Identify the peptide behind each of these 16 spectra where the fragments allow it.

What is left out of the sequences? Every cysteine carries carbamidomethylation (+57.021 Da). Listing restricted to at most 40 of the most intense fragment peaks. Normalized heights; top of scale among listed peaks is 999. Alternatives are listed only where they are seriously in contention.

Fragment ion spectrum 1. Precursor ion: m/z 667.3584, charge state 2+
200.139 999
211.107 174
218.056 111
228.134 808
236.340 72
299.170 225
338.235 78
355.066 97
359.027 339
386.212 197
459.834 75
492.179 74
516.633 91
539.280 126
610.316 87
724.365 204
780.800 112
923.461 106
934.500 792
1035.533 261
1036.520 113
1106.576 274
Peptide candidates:
  NLATPINASAFSK, probability 99%
PTMs: none
Monoisotopic mass: 1332.7038 Da
Protein: Photosystem I reaction center subunit XI (psaL, Q54753)
Position in protein: 14-26
Observed mass: 1332.702 Da
Order taken from the database: N1-L2, P5-I6, S9-K13
Ion assignments:
539.280 → y5
610.316 → y6
724.365 → y7
934.500 → y9
1035.533 → y10
1106.576 → y11
228.134 → b2
299.170 → b3
211.107 → b2-NH3
200.139 → a2

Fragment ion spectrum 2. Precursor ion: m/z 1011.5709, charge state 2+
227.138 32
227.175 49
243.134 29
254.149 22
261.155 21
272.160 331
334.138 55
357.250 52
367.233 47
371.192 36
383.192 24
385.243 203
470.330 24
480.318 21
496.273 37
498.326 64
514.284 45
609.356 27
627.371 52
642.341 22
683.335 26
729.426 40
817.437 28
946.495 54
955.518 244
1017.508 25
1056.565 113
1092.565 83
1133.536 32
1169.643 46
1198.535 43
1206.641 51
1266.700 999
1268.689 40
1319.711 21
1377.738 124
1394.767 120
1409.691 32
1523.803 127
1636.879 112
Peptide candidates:
  SALILEQPITPEGALEIAR isolated at M+1, probability 99%
PTMs: none
Monoisotopic mass: 2020.1205 Da
Protein: Holliday junction branch migration complex subunit RuvB (ruvB, B1XMA0)
Position in protein: 216-234
Observed mass: 2021.127 Da (M+1 peak)
Order taken from the database: S1-L3, P11-E12, G13-R19
Ion assignments:
729.426 → y7
955.518 → y9
1056.565 → y10
1169.643 → y11
1266.700 → y12
1394.767 → y13
1523.803 → y14
1636.879 → y15
272.160 → b3
385.243 → b4
498.326 → b5
627.371 → b6
1377.738 → y13-NH3
254.149 → b3-H2O
367.233 → b4-H2O
480.318 → b5-H2O
609.356 → b6-H2O
357.250 → a4
470.330 → a5
227.175 → int LI
243.134 → int LE
371.192 → int LEQ

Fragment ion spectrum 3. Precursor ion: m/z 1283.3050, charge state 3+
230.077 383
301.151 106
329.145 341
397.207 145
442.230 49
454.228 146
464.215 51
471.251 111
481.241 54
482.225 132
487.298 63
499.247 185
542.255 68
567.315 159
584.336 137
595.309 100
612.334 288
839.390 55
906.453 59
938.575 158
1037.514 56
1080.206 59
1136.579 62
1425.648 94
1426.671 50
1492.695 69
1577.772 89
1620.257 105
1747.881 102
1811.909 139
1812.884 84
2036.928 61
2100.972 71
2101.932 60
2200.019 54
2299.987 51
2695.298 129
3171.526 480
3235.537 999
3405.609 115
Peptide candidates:
  NN[Deamidated]VIGLPGVSNSPAEVVVCEPHSFEEM[Oxidation]PQIIQALR, probability 80%
  N[Deamidated]NVIGLPGVSNSPAEVVVCEPHSFEEM[Oxidation]PQIIQALR, probability 10%
Localization is not certain.
Protein: Cell division protein SepF (sepF, B1XQL0)
Position in protein: 74-108
Observed mass: 3846.893 Da
Ion assignments (top candidate):
487.298 → y4
938.575 → y8
1577.772 → y13
1811.909 → y15
906.453 → y15^2
2100.972 → y17
2200.019 → y18
2695.298 → y23
230.077 → b2
329.145 → b3
442.230 → b4
499.247 → b5
612.334 → b6
481.241 → b5-H2O
482.225 → b5-NH3
595.309 → b6-NH3
301.151 → a3
471.251 → a5
584.336 → a6
397.207 → int PAEV
542.255 → int PGVSNS

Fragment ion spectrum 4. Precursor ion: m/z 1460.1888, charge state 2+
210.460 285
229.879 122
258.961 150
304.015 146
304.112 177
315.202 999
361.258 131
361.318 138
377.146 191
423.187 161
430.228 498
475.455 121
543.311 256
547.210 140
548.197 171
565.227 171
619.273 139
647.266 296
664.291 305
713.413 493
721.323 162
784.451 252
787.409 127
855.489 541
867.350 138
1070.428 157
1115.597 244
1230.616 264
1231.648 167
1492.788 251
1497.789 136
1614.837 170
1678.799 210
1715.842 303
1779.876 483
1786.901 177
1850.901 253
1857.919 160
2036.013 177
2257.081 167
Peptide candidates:
  SANFSMGYN[Deamidated]ATTGQYEDLIAAGIIDPAK, probability 25%
  SAN[Deamidated]FSMGYNATTGQYEDLIAAGIIDPAK, probability 25%
  SANFSMGYNATTGQ[Deamidated]YEDLIAAGIIDPAK, probability 5%
Observed mass: 2918.363 Da
Ion assignments (top candidate):
315.202 → y3
430.228 → y4
543.311 → y5
713.413 → y7
784.451 → y8
855.489 → y9

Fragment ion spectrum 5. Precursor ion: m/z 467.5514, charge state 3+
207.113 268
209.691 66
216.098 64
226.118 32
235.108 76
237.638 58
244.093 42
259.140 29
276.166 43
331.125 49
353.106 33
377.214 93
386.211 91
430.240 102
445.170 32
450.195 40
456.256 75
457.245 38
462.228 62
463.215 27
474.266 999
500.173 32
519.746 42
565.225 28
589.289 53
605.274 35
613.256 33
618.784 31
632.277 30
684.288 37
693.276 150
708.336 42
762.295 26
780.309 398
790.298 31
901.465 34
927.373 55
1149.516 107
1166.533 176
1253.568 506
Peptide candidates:
  FSQDLAQDPTTR plus a sodium ion in place of a proton (+21.982 Da), site not determined, probability 90%
Observed mass: 1399.632 Da
Ion assignments:
276.166 → y2
377.214 → y3
474.266 → y4
237.638 → y4^2
589.289 → y5
901.465 → y8
519.746 → y9^2
1166.533 → y10
1253.568 → y11
235.108 → b2
500.173 → b4
613.256 → b5
684.288 → b6
927.373 → b8
259.140 → y2-NH3
456.256 → y4-H2O
457.245 → y4-NH3
1149.516 → y10-NH3
618.784 → y11-NH3^2
207.113 → a2
216.098 → int SQ
244.093 → int QD
353.106 → int SQD[Cation:Na]
450.195 → int QD[Cation:Na]LA

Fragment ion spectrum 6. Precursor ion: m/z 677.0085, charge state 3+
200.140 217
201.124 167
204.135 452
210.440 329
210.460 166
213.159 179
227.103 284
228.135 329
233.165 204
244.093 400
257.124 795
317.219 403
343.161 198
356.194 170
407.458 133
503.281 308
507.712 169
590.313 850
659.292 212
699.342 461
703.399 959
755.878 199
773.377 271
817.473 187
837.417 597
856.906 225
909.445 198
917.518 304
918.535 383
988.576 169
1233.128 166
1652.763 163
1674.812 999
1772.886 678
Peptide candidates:
  GAQVYLGSAELAAVCALLGK with a calcium ion in place of two protons (+37.947 Da); the site is not settled, probability 40%
Observed mass: 2028.004 Da
Ion assignments:
204.135 → y2
317.219 → y3
699.342 → y14^2
755.878 → y15^2
837.417 → y16^2
1772.886 → y17
257.124 → b3
356.194 → b4

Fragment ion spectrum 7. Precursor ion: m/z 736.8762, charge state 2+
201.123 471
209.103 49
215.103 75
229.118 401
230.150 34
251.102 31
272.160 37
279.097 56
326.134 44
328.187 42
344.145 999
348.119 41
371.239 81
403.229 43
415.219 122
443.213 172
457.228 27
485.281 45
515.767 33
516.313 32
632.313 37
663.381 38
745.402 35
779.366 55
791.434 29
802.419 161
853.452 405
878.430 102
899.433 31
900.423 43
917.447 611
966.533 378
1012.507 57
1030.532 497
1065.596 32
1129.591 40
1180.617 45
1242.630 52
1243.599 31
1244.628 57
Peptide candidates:
  LDDVLSEQVNGQR, probability 60%
Observed mass: 1471.738 Da
Ion assignments:
917.447 → y8
1030.532 → y9
515.767 → y9^2
1129.591 → y10
1244.628 → y11
229.118 → b2
344.145 → b3
443.213 → b4
900.423 → b8
899.433 → y8-H2O
1012.507 → y9-H2O
326.134 → b3-H2O
201.123 → a2
415.219 → a4
215.103 → int DV
328.187 → int DVL

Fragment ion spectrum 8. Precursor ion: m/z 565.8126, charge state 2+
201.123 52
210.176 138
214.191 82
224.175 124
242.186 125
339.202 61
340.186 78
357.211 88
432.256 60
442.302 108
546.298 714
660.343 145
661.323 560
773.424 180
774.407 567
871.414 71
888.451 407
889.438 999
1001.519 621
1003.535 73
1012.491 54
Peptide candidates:
  KIDLN[Deamidated]NASVR, probability 95%
PTMs: deamidation on N5
Monoisotopic mass: 1129.6091 Da
Protein: Photosystem II extrinsic protein U (psbU, P74765)
Position in protein: 59-68
Observed mass: 1129.611 Da
Order taken from the database: K1-I2, A7-R10
Ion assignments:
432.256 → y4
546.298 → y5
661.323 → y6
774.407 → y7
889.438 → y8
242.186 → b2
357.211 → b3
871.414 → y8-H2O
224.175 → b2-H2O
339.202 → b3-H2O
340.186 → b3-NH3
214.191 → a2

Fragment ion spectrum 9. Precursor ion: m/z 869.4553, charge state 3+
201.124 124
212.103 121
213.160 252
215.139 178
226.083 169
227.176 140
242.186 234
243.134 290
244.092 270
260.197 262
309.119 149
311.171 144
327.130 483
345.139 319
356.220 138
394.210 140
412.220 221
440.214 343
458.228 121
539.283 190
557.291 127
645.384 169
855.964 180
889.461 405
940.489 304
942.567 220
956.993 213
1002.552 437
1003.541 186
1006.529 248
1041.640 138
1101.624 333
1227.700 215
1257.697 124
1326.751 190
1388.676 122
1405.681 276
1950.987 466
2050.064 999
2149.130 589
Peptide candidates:
  ENTLVVAGTEIAEGVVIEDSAQVLK plus a sodium ion in place of a proton (+21.982 Da), site not determined, probability 90%
Protein: DNA-directed RNA polymerase subunit beta' (rpoC2, B1XHW1)
Position in protein: 914-938
Observed mass: 2605.344 Da
Ion assignments:
260.197 → y2
645.384 → y6
889.461 → y8
1002.552 → y9
1101.624 → y10
1257.697 → y12
940.489 → y18^2
1950.987 → y19
2050.064 → y20
2149.130 → y21
244.092 → b2
345.139 → b3
458.228 → b4
557.291 → b5
242.186 → y2-H2O
226.083 → b2-H2O
327.130 → b3-H2O
440.214 → b4-H2O
539.283 → b5-H2O
1388.676 → b14-H2O
213.160 → int LV
215.139 → int TL
243.134 → int EI

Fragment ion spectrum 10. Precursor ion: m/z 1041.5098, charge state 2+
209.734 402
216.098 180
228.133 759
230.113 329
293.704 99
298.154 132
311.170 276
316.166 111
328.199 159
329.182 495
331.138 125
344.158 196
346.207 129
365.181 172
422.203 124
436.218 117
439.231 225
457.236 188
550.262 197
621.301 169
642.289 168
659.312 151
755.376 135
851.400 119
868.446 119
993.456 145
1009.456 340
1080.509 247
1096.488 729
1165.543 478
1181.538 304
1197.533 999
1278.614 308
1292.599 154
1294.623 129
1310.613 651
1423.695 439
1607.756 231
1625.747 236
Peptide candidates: no confident match
Observed mass: 2081.005 Da

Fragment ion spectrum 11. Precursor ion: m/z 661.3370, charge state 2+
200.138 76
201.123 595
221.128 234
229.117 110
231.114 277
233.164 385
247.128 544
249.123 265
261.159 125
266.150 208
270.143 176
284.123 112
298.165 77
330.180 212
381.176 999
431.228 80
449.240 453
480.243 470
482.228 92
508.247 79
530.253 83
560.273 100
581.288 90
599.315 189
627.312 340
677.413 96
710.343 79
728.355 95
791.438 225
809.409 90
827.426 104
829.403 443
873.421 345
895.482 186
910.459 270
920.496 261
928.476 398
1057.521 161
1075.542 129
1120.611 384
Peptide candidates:
  FTVTPPADVFID, probability 90%
PTMs: none
Monoisotopic mass: 1320.6602 Da
Protein: Photosystem II extrinsic protein U (psbU, P74765)
Position in protein: 117-128
Observed mass: 1320.659 Da
Order taken from the database: F1-T2, V3-T4, P5-D8, I11-D12
Ion assignments:
247.128 → y2
873.421 → y8
249.123 → b2
449.240 → b4
829.403 → b8
928.476 → b9
1075.542 → b10
229.117 → y2-H2O
231.114 → b2-H2O
330.180 → b3-H2O
431.228 → b4-H2O
910.459 → b9-H2O
1057.521 → b10-H2O
221.128 → a2
201.123 → int TV
233.164 → int FI-CO
261.159 → int FI
266.150 → int PPA
284.123 → int PAD
381.176 → int PPAD
480.243 → int PPADV
627.312 → int PPADVF

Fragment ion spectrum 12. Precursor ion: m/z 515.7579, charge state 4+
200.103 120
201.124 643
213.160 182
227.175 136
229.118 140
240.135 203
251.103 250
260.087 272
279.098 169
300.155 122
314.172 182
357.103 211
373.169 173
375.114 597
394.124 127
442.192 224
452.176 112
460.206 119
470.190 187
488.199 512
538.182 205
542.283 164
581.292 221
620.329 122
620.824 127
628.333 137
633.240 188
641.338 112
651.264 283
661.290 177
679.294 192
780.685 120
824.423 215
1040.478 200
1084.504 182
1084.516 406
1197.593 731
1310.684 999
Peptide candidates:
  LSGDDYVLLSEKDILATVA + a calcium ion in place of two protons (+37.947 Da) (site open), probability 40%
Observed mass: 2059.002 Da
Ion assignments:
1084.516 → y10
1197.593 → y11
1310.684 → y12
201.124 → b2
373.169 → b4
488.199 → b5
651.264 → b6
240.135 → b3-H2O
470.190 → b5-H2O
633.240 → b6-H2O
460.206 → a5
213.160 → int VL
227.175 → int LL
229.118 → int DI
251.103 → int DY-CO
260.087 → int SGD
279.098 → int DY
375.114 → int SGDD
394.124 → int DDY

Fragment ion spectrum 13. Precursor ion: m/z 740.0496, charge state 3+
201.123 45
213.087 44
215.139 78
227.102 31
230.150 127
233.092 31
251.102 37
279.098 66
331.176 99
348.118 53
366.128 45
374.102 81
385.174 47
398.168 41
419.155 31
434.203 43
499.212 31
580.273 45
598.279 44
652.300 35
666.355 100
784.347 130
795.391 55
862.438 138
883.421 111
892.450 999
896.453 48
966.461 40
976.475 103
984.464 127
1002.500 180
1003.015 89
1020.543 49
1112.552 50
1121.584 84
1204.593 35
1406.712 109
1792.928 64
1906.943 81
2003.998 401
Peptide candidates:
  TLPN[Deamidated]GQTVGEVTKPETINYR, probability 90%
PTMs: deamidation on N4
Monoisotopic mass: 2217.1277 Da
Protein: DNA-directed RNA polymerase subunit gamma (rpoC1, Q55085)
Position in protein: 29-48
Observed mass: 2217.127 Da
Order taken from the database: T1-L2, G5-V8, G9-V11, T16-R20
Ion assignments:
666.355 → y5
795.391 → y6
892.450 → y7
1020.543 → y8
1121.584 → y9
1406.712 → y12
896.453 → y16^2
1906.943 → y17
2003.998 → y18
1002.500 → y18^2
215.139 → b2
201.123 → int TV
213.087 → int PN[Deamidated]
227.102 → int PE
230.150 → int TK
398.168 → int PN[Deamidated]GQ
499.212 → int PN[Deamidated]GQT
598.279 → int PN[Deamidated]GQTV

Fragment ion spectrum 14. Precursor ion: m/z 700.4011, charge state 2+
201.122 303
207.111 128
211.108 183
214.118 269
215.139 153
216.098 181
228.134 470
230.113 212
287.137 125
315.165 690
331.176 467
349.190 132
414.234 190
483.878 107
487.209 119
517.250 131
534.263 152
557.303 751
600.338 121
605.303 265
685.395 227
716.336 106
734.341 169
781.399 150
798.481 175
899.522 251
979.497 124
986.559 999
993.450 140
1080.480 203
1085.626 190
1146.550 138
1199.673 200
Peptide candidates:
  SINVSTLKPLGDR, probability 99%
PTMs: none
Monoisotopic mass: 1398.7831 Da
Protein: Co-chaperonin GroES (groES, B1XK80)
Position in protein: 5-17
Observed mass: 1398.788 Da
Order taken from the database: S1-I2, P9-R13
Ion assignments:
557.303 → y5
685.395 → y6
798.481 → y7
899.522 → y8
986.559 → y9
1085.626 → y10
1199.673 → y11
600.338 → y11^2
201.122 → b2
315.165 → b3
414.234 → b4
214.118 → int NV
215.139 → int TL
228.134 → int IN

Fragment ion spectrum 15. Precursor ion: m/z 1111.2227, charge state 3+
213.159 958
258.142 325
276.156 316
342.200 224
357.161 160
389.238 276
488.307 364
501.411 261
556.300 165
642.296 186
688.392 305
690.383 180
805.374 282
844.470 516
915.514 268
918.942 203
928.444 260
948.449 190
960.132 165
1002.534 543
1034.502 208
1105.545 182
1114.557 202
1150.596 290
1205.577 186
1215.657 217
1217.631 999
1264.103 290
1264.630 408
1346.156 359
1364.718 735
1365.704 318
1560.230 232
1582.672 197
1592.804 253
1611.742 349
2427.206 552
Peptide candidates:
  IVEDGQYVEAGTEVVKDIFSQSAGVAEVIEK and a sodium ion in place of a proton (+21.982 Da), position not fixed by the fragments, probability 90%
Protein: DNA-directed RNA polymerase subunit beta' (rpoC2, B1XHW1)
Position in protein: 641-671
Observed mass: 3330.646 Da
Ion assignments:
276.156 → y2
389.238 → y3
488.307 → y4
688.392 → y6
844.470 → y8
915.514 → y9
1002.534 → y10
1217.631 → y12
1364.718 → y13
1592.804 → y15
1114.557 → y21^2
1560.230 → y29^2
213.159 → b2
342.200 → b3
805.374 → b7
1611.742 → b15
258.142 → y2-H2O
918.942 → b17-H2O^2
1264.103 → b24-H2O^2
1105.545 → prec-NH3^3

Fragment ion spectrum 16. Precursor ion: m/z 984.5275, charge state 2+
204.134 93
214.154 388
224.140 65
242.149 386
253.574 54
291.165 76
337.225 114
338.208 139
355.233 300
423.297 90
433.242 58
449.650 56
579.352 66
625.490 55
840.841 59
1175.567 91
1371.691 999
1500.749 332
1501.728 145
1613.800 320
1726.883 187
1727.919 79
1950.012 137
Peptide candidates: none found
Observed mass: 1967.040 Da

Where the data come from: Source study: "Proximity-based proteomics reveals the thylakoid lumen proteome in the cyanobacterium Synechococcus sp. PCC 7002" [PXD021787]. Species listed for the study: Synechococcus sp. and Picosynechococcus sp. PCC 7002. Enzyme: trypsin. Instrument = Q Exactive HF-X. Fragments with a clear isotope pattern were recalculated as singly charged ions.